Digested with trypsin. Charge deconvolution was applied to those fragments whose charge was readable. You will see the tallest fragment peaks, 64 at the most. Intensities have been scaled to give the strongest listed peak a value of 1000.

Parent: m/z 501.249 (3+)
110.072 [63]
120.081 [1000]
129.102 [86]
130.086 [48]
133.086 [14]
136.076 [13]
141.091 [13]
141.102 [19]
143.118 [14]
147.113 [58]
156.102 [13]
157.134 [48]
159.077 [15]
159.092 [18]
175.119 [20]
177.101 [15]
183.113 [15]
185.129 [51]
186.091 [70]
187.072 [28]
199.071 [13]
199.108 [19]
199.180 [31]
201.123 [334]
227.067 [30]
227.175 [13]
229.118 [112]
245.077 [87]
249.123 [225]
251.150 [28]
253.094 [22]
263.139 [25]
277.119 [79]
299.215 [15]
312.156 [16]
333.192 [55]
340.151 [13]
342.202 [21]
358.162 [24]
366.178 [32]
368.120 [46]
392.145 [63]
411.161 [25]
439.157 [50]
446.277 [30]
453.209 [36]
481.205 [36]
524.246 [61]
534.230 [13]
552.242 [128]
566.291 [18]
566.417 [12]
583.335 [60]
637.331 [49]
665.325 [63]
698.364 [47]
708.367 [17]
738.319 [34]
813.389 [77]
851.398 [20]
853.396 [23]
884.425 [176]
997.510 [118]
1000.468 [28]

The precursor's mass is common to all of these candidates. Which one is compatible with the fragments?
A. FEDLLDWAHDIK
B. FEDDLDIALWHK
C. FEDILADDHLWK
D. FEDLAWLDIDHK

C, i.e. FEDILADDHLWK. b and y ions that find a matching peak: 5 for A, 4 for B, 10 for C and 4 for D.

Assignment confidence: near certain, 99%
Explained peaks: 120.081 (immonium F), 201.123 (internal DI-CO), 249.123 (a2), 884.425 (y7), 997.510 (y8), 229.118 (internal DI), 245.077 (internal ED), 129.102 (y1-H2O), 277.119 (b2), 813.389 (y6), 392.145 (b3), 110.072 (immonium H), 583.335 (y4), 147.113 (y1), 333.192 (y2), 185.129 (internal LA), 439.157 (internal ADDH), 130.086 (y1-NH3), 157.134 (internal LA-CO), 698.364 (y5), 368.120 (internal DDH), 481.205 (internal DDHL), 366.178 (internal DHL), 199.180 (internal IL-CO), 227.067 (internal ED-H2O), 446.277 (y3), 251.150 (internal HL), 187.072 (internal AD), 358.162 (internal EDI), 253.094 (internal DH), 342.202 (internal DIL), 159.092 (immonium W), 159.077 (internal AD-CO), 227.175 (internal IL), 340.151 (internal EDI-H2O)